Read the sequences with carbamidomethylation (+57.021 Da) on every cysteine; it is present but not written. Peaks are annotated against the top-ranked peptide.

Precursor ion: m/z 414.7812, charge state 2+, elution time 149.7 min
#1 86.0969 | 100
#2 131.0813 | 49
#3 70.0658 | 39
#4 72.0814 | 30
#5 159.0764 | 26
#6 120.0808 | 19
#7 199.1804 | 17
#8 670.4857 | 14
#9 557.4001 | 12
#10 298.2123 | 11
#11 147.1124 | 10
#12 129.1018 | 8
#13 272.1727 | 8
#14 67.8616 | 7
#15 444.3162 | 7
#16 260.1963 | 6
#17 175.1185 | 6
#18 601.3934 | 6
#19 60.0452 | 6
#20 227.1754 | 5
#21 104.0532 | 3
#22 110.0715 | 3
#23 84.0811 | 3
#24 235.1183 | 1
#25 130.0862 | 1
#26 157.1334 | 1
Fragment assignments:
- a1+, 60.05
- imm. K-NH3, 84.08
- imm. L/I, 86.10
- y1-H2O+, 129.10
- y1-NH3+, 130.09
- a2+, 131.08
- y1+, 147.11
- b2+, 159.08
- internal LL-CO, 199.18
- internal LL, 227.18
- y2+, 260.20
- internal ALL, 298.21
- y4+, 444.32
- y5+, 557.40
- y6+, 670.49
Potential peptides: {"SALLAIIK": 0.99}
Elemental formula: C39H73N9O10
Share of listed intensity explained: 69%
Bond coverage: 5 of 7
Protein match: PIN like domain-containing protein (PP_3067, Q88ID2)
Protein positions: 68-75
Neutral mass: 827.548 Da
Order taken from the database: S1-A2, A5-I6

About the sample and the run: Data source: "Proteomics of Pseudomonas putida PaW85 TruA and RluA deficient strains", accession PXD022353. Species: Pseudomonas putida KT2440. Digestion: trypsin. Instrument = LTQ Orbitrap XL.